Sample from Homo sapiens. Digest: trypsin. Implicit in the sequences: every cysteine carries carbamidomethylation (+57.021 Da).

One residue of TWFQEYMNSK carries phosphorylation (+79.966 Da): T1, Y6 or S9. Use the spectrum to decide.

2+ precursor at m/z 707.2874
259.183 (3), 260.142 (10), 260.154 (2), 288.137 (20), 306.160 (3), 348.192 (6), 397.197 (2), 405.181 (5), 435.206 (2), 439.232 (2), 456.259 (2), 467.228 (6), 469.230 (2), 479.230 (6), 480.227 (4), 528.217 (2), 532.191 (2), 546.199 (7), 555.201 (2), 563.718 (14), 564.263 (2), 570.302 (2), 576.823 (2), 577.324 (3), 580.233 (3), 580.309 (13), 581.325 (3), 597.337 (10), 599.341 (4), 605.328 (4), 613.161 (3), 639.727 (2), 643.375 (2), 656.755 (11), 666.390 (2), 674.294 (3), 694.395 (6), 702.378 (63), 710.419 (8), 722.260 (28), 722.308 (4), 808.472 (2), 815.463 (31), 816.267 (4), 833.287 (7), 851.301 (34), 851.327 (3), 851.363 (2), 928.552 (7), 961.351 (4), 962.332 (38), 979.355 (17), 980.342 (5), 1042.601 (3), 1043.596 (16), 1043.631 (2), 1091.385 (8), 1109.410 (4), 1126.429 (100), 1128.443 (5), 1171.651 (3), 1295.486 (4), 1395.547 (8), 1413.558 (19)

The modification must be on Y6, not on S9, to fit y3 at 348.192 and y4 at 479.230. A modification at Y6 accounts for y5 at 722.260, y6 at 851.301 and y8 at 1126.429, whereas one at T1 does not. Site assignment: Y6 (TWFQEY[Phospho]MNSK).

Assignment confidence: near certain, 99%
Fragment ions: {"260.142": "a2", "288.137": "b2", "348.192": "y3", "405.181": "FQE internal", "435.206": "b3", "479.230": "y4", "555.201": "y8-NH3++", "563.718": "y8++", "656.755": "y9++", "674.294": "b5-H2O", "722.260": "y5", "833.287": "y6-H2O", "851.301": "y6", "961.351": "y7-H2O", "962.332": "y7-NH3", "979.355": "y7", "1109.410": "y8-NH3", "1126.429": "y8", "1295.486": "y9-NH3", "1413.558": "p"}